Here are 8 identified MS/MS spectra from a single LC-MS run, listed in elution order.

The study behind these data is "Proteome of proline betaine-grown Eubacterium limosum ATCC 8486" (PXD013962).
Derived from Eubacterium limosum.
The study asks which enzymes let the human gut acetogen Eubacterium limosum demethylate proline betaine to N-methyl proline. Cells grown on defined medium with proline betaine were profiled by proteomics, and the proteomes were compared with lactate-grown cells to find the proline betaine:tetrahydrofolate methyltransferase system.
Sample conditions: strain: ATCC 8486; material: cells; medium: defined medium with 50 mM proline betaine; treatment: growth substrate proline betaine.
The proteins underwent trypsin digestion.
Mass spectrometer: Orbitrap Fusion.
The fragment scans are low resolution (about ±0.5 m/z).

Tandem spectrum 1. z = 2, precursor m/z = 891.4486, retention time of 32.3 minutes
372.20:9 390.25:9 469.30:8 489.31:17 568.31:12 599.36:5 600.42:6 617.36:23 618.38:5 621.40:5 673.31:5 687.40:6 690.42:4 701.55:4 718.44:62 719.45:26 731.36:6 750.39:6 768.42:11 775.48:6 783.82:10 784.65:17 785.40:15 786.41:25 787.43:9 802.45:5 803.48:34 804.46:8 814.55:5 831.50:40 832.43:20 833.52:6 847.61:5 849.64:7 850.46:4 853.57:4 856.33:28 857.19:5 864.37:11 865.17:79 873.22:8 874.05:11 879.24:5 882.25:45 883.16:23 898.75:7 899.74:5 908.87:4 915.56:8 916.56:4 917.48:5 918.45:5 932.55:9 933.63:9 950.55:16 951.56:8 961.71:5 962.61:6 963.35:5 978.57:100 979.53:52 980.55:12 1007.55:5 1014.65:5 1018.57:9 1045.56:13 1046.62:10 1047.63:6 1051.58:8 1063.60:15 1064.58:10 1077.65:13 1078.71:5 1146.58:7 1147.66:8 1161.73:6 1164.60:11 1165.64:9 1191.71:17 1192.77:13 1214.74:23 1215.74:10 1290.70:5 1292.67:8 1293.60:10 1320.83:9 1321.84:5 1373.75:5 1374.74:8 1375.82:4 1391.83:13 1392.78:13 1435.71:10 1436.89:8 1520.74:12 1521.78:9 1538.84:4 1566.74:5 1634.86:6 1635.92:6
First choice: LTMDENVFLTQVENK picked at isotope +1
Conf.: 90%
Also possible: none
PTMs: none
Backbone bonds with an ion: 13 of 14
Measured neutral mass: 1780.883 Da (M+1 peak)
Order not fixed by the main ion series: L1-T2
Ions assigned: 372.20 = y3-H2O; 390.25 = y3; 489.31 = y4; 599.36 = y5-H2O; 600.42 = y5-NH3; 617.36 = y5; 618.38 = y5 13C; 687.40 = b6-NH3; 718.44 = y6; 719.45 = y6 13C; 786.41 = b7-NH3; 787.43 = b7-NH3 13C; 803.48 = b7; 804.46 = b7 13C; 814.55 = y7-NH3; 831.50 = y7; 832.43 = y7 13C; 882.25 = precursor-H2O++; 932.55 = b8-H2O; 950.55 = b8; 951.56 = b8 13C; 978.57 = y8; 979.53 = y8 13C; 1045.56 = b9-H2O; 1046.62 = b9-H2O 13C; 1063.60 = b9; 1064.58 = b9 13C; 1077.65 = y9; 1078.71 = y9 13C; 1146.58 = b10-H2O; 1147.66 = b10-NH3; 1164.60 = b10; 1165.64 = b10 13C; 1191.71 = y10; 1192.77 = y10 13C; 1292.67 = b11; 1320.83 = y11; 1321.84 = y11 13C; 1373.75 = b12-H2O; 1374.74 = b12-NH3; 1375.82 = b12-NH3 13C; 1391.83 = b12; 1392.78 = b12 13C; 1435.71 = y12; 1436.89 = y12 13C; 1520.74 = b13; 1521.78 = b13 13C; 1566.74 = y13; 1634.86 = b14; 1635.92 = b14 13C

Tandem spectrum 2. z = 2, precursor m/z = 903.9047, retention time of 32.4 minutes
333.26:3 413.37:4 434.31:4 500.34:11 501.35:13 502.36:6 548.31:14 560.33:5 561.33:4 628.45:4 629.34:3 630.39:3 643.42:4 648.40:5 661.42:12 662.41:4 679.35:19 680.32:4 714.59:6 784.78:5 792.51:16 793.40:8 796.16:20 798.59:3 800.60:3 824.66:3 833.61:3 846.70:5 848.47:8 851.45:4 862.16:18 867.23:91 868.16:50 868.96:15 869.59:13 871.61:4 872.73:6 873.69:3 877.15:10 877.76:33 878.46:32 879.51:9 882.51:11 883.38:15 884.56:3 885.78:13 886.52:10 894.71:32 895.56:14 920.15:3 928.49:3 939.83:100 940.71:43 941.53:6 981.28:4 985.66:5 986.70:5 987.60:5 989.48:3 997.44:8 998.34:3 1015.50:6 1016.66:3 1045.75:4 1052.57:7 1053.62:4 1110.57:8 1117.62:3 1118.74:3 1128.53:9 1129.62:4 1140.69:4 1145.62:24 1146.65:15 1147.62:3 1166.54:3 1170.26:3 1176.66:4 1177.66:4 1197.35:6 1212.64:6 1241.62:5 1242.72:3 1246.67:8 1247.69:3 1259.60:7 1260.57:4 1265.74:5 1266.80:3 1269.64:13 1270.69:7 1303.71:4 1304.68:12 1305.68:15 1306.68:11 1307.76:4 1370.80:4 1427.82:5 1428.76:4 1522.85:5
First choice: N(+0.98)TYGTGC(+57.02)FLLMNTGEK
Conf.: 90%
Also possible: none
PTMs: deamidation on N1 and carbamidomethylation on C7
Backbone bonds with an ion: 11 of 15
From protein: Glycerol kinase (glpK, A0AAC9W3D5)
Measured neutral mass: 1805.795 Da
Order not fixed by the main ion series: N1-T2, F8-L9, G14-K16
Ions assigned: 333.26 = y3; 434.31 = y4; 548.31 = y5; 661.42 = y6-H2O; 679.35 = y6; 680.32 = y6 13C; 792.51 = y7; 793.40 = y7 13C; 796.16 = y14++; 894.71 = precursor-H2O++; 997.44 = b9-H2O; 1015.50 = b9; 1016.66 = b9 13C; 1052.57 = y9; 1053.62 = y9 13C; 1110.57 = b10-H2O; 1128.53 = b10; 1129.62 = b10 13C; 1212.64 = y10; 1241.62 = b11-H2O; 1242.72 = b11-H2O 13C; 1259.60 = b11; 1260.57 = b11 13C; 1269.64 = y11; 1270.69 = y11 13C; 1370.80 = y12; 1427.82 = y13; 1428.76 = y13 13C

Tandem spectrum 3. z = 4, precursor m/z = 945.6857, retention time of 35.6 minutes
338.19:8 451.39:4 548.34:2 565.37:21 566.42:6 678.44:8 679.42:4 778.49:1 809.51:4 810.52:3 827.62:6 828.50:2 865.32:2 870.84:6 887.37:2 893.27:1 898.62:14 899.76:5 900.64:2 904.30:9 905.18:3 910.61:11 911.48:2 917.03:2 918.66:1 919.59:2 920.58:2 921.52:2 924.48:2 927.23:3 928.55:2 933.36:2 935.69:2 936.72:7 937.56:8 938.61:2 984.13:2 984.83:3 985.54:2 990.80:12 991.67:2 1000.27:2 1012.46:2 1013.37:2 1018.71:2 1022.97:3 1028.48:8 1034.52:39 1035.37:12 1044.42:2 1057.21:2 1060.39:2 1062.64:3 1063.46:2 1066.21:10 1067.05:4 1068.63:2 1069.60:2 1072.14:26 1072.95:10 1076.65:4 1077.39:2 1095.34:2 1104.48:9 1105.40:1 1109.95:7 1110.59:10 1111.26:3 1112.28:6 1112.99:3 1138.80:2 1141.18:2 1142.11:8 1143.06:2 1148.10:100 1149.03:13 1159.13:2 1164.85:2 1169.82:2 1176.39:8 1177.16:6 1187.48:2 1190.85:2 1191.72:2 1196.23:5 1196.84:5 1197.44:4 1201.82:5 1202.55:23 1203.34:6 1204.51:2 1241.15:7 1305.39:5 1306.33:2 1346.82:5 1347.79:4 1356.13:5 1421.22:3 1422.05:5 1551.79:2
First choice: TSEFLWQEGHTLHETPEEAQEETMQMLNIYR picked at isotope +2
Conf.: 95%
Also possible: none
PTMs: none
Backbone bonds with an ion: 10 of 30
From protein: Proline--tRNA ligase (proS, A0AAC9W351)
Measured neutral mass: 3778.714 Da (M+2 peak)
Order not fixed by the main ion series: T1-E18, Q20-E22, Y30-R31
Ions assigned: 338.19 = y2; 451.39 = y3; 565.37 = y4; 566.42 = y4 13C; 678.44 = y5; 679.42 = y5 13C; 809.51 = y6; 810.52 = y6 13C; 904.30 = b23+++; 937.56 = y7; 938.61 = y7 13C; 990.80 = b25+++; 1034.52 = b26+++; 1068.63 = y8; 1072.14 = b27+++; 1076.65 = b18++; 1112.28 = b19++; 1169.82 = y9; 1305.39 = b22++; 1421.22 = b24++

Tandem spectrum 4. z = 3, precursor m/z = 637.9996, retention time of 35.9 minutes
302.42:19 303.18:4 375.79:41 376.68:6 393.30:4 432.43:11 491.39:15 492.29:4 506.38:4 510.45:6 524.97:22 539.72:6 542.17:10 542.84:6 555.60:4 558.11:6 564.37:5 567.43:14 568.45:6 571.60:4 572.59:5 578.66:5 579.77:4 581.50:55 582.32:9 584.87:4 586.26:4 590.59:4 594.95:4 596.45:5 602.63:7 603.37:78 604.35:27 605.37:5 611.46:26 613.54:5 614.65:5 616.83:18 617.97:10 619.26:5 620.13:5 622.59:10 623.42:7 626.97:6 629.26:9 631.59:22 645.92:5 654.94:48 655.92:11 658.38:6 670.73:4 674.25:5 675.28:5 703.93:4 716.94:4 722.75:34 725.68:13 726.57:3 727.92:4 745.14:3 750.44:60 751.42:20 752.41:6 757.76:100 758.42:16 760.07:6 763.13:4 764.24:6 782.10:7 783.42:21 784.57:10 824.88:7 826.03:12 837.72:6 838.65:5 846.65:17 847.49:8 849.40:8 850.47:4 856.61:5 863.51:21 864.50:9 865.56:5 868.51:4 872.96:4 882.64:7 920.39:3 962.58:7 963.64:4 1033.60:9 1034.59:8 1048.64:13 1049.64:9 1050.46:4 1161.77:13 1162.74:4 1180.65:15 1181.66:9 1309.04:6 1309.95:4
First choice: AKFPDGEFGVIFPIMSR picked at isotope +1
Conf.: 99%
Also possible: none
PTMs: none
Backbone bonds with an ion: 8 of 16
Measured neutral mass: 1910.977 Da (M+1 peak)
Order not fixed by the main ion series: A1-K2, F3-F8, M15-R17
Ions assigned: 302.42 = y5++; 375.79 = y6++; 393.30 = y3; 432.43 = y7++; 506.38 = y4; 510.45 = y9++; 524.97 = b10++; 581.50 = b11++; 603.37 = y5; 604.35 = y5 13C; 654.94 = b12++; 750.44 = y6; 751.42 = y6 13C; 760.07 = b14++; 856.61 = y15++; 863.51 = y7; 864.50 = y7 13C; 962.58 = y8; 963.64 = y8 13C; 1048.64 = b10; 1049.64 = b10 13C; 1161.77 = b11; 1162.74 = b11 13C

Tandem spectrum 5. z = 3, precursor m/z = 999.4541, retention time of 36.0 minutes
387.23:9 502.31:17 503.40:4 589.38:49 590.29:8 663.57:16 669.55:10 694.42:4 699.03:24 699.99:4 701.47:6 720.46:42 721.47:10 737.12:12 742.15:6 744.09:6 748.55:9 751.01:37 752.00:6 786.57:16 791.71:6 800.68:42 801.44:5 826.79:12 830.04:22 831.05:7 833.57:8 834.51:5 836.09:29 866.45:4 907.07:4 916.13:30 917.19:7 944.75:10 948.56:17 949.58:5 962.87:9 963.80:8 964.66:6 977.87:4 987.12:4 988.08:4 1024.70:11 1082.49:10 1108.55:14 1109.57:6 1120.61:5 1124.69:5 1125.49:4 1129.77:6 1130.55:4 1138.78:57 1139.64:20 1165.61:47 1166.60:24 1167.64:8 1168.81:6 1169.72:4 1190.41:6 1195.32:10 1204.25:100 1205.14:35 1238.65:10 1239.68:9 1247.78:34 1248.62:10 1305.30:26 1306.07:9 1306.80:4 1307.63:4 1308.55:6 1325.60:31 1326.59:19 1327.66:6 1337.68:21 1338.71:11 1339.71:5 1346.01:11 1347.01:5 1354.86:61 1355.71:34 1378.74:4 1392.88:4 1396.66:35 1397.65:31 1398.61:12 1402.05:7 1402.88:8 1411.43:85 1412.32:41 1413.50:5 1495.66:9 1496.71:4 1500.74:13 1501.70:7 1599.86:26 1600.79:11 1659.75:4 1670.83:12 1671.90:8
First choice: VLTGEEHLDEDVYVAC(+57.02)GC(+57.02)DLMSDVLR picked at isotope +1
Conf.: 99%
Also possible: none
PTMs: carbamidomethylation on C16 and carbamidomethylation on C18
Backbone bonds with an ion: 15 of 25
From protein: DRTGG domain-containing protein (B2M23_11890, A0AAC9W3E9)
Measured neutral mass: 2995.340 Da (M+1 peak)
Order not fixed by the main ion series: V1-D11
Ions assigned: 387.23 = y3; 502.31 = y4; 503.40 = y4 13C; 589.38 = y5; 590.29 = y5 13C; 663.57 = y11++; 669.55 = b12++; 699.03 = y12++; 720.46 = y6; 721.47 = y6 13C; 748.55 = y13++; 751.01 = b13++; 800.68 = b14++; 830.04 = y14++; 833.57 = y7; 834.51 = y7 13C; 836.09 = b15++; 907.07 = b16-H2O++; 916.13 = b16++; 944.75 = b17++; 948.56 = y8; 949.58 = y8 13C; 1024.70 = b18++; 1108.55 = y9; 1109.57 = y9 13C; 1138.78 = b20++; 1165.61 = y10; 1166.60 = y10 13C; 1195.32 = b21-H2O++; 1204.25 = b21++; 1238.65 = b11; 1239.68 = b11 13C; 1247.78 = b22++; 1305.30 = b23++; 1308.55 = y11-NH3; 1325.60 = y11; 1326.59 = y11 13C; 1337.68 = b12; 1338.71 = b12 13C; 1354.86 = b24++; 1378.74 = y12-H2O; 1396.66 = y12; 1397.65 = y12 13C; 1411.43 = b25++; 1495.66 = y13; 1496.71 = y13 13C; 1500.74 = b13; 1501.70 = b13 13C; 1599.86 = b14; 1600.79 = b14 13C; 1670.83 = b15; 1671.90 = b15 13C

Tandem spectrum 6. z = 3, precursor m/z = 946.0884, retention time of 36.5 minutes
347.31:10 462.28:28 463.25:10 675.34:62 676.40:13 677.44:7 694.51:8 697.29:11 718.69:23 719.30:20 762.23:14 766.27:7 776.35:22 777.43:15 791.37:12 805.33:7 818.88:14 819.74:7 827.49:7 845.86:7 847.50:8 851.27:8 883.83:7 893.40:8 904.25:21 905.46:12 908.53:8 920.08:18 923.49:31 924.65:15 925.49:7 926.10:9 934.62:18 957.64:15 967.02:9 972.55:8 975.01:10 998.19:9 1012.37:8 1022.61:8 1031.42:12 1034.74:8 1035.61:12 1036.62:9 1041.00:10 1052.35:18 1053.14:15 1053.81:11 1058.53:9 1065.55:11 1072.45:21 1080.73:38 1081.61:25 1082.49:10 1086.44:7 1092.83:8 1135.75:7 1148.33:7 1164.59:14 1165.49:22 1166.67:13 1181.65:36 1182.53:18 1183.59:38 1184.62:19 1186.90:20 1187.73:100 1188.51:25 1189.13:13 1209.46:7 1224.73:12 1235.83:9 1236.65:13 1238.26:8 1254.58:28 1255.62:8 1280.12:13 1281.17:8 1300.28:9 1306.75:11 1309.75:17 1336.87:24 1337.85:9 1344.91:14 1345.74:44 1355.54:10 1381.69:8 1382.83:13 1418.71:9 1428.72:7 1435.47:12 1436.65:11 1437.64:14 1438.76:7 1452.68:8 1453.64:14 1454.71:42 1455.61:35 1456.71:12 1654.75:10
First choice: MESANYSDDGIATVSLEEFTNVDEAK picked at isotope +1
Conf.: 99%
Also possible: none
PTMs: none
Backbone bonds with an ion: 12 of 25
Measured neutral mass: 2835.243 Da (M+1 peak)
Order not fixed by the main ion series: M1-A4, N5-I11, S15-L16, N21-V22, A25-K26
Ions assigned: 347.31 = y3; 462.28 = y4; 463.25 = y4 13C; 675.34 = y6; 676.40 = y6 13C; 766.27 = b7-NH3; 776.35 = y7; 791.37 = y14++; 923.49 = y8; 924.65 = y8 13C; 1035.61 = y9-NH3; 1036.62 = y9-NH3 13C; 1052.35 = y9 or b10-H2O; 1080.73 = b20++; 1164.59 = y10-NH3; 1165.49 = b11-H2O; 1166.67 = b11-H2O 13C; 1181.65 = y10; 1182.53 = y10 13C; 1183.59 = b11; 1184.62 = b11 13C; 1187.73 = b22++; 1209.46 = y22++; 1254.58 = b12; 1255.62 = b12 13C; 1309.75 = b24++; 1355.54 = b13; 1381.69 = y12; 1454.71 = b14; 1455.61 = b14 13C; 1654.75 = b16

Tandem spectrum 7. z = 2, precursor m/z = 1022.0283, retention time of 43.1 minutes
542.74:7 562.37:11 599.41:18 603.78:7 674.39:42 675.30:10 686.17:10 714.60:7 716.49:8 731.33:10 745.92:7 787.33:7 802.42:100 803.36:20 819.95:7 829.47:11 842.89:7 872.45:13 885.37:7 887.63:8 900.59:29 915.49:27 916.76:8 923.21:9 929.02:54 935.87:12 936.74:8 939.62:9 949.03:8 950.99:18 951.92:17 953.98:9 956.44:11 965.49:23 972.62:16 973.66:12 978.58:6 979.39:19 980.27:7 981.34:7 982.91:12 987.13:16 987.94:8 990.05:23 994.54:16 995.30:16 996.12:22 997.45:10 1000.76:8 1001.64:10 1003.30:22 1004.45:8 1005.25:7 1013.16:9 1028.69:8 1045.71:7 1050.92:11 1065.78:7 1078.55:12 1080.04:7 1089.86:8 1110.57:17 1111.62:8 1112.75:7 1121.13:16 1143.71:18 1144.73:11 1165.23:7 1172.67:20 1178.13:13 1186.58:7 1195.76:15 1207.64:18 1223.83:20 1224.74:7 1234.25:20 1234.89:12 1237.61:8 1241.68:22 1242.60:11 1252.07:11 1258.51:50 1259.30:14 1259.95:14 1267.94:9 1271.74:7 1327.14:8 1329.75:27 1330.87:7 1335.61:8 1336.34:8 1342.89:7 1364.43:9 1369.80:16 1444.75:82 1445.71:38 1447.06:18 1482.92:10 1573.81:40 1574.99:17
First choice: VSIGLEN(+0.98)ADDLIGALDDALK
Conf.: 98%
Also possible: none
PTMs: deamidation on N7
Backbone bonds with an ion: 12 of 19
Measured neutral mass: 2042.042 Da
Order not fixed by the main ion series: I3-L5, G13-A14, D16-K20
Ions assigned: 599.41 = b6; 674.39 = y6; 675.30 = y6 13C; 787.33 = y15++; 802.42 = y8; 803.36 = y8 13C; 872.45 = a9 or y17++; 900.59 = b9; 915.49 = y9; 929.02 = y18++; 972.62 = y19++; 997.45 = b10-H2O; 1013.16 = precursor-H2O++; 1028.69 = y10; 1110.57 = b11-H2O; 1143.71 = y11; 1144.73 = y11 13C; 1241.68 = b12; 1242.60 = b12 13C; 1258.51 = y12; 1329.75 = y13; 1330.87 = y13 13C; 1369.80 = b14; 1444.75 = y14; 1445.71 = y14 13C; 1482.92 = b15; 1573.81 = y15; 1574.99 = y15 13C

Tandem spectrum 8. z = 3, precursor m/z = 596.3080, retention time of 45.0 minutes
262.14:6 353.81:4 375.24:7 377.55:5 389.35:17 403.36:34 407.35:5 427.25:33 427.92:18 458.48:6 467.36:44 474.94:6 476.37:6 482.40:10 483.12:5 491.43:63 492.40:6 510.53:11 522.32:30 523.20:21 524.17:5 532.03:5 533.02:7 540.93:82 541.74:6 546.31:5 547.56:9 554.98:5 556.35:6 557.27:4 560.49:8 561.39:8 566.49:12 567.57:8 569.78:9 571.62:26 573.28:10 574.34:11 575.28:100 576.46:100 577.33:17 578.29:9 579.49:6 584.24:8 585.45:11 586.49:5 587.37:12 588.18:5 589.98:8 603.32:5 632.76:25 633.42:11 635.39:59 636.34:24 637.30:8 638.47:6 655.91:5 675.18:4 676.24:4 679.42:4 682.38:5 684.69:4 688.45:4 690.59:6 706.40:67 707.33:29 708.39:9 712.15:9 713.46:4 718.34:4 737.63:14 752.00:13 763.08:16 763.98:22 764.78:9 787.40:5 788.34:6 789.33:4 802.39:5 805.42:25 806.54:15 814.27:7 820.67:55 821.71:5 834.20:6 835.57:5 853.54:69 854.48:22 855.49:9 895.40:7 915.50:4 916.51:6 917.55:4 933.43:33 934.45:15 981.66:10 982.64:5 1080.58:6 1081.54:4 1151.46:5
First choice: FNITDDVQFALDFLK picked at isotope +1
Conf.: 99%
Also possible: none
PTMs: none
Backbone bonds with an ion: 10 of 14
Measured neutral mass: 1785.902 Da (M+1 peak)
Order not fixed by the main ion series: F1-N2, D5-V7, F9-A10
Ions assigned: 262.14 = b2; 375.24 = b3; 389.35 = y3-H2O; 403.36 = b7++; 407.35 = y3; 427.25 = y7++; 467.36 = b8++; 476.37 = b4; 482.40 = y8-H2O++; 491.43 = y8++; 522.32 = y4; 540.93 = y9++ or b9++; 573.28 = b5-H2O; 574.34 = b5-NH3; 576.46 = b10++; 632.76 = b11++; 635.39 = y5; 636.34 = y5 13C; 655.91 = y11++; 763.08 = y13++; 763.98 = b13++; 787.40 = b7-H2O; 805.42 = b7; 806.54 = b7 13C; 820.67 = b14++; 853.54 = y7; 854.48 = y7 13C; 933.43 = b8; 934.45 = b8 13C; 981.66 = y8; 982.64 = y8 13C